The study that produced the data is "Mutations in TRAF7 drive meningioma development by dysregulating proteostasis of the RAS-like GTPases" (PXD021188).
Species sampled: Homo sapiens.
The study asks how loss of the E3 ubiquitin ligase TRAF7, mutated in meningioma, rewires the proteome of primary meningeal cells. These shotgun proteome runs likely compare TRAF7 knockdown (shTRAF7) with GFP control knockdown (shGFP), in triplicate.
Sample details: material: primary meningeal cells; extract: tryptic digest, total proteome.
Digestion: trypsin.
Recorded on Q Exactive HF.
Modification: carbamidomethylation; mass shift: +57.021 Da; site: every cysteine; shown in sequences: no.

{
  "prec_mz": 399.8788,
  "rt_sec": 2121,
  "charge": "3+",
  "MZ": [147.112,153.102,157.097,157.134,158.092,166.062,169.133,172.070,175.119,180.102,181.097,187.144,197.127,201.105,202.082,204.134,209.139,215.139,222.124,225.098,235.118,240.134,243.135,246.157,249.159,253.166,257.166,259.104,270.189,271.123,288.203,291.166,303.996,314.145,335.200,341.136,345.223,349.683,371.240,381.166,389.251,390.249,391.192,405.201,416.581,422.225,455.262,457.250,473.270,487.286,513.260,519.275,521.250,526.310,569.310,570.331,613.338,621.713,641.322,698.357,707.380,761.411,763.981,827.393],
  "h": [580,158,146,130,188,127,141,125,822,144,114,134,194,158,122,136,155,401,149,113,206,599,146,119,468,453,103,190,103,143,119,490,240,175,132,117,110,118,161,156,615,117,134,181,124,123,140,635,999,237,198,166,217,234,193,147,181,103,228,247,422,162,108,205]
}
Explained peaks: 175.12 is y1, 288.20 is y2, 389.25 is y3, 526.31 is y4, 698.36 is y6, 349.68 is y6^2, 158.09 is y1-NH3, 371.24 is y3-H2O, 240.13 is b2-H2O
Proposed peptide: EKLEGDHTIR
Posterior probability: 0.99
Molecular formula: C50H84N16O18; Share of listed intensity explained: 21%; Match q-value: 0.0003; Source protein: TP53-binding protein 1 (TP53BP1, Q12888); Location: 1075-1084; Species: Homo sapiens; Measured neutral mass: 1196.615 Da; Residues whose order the peaks leave open: E1-E4, G5-D6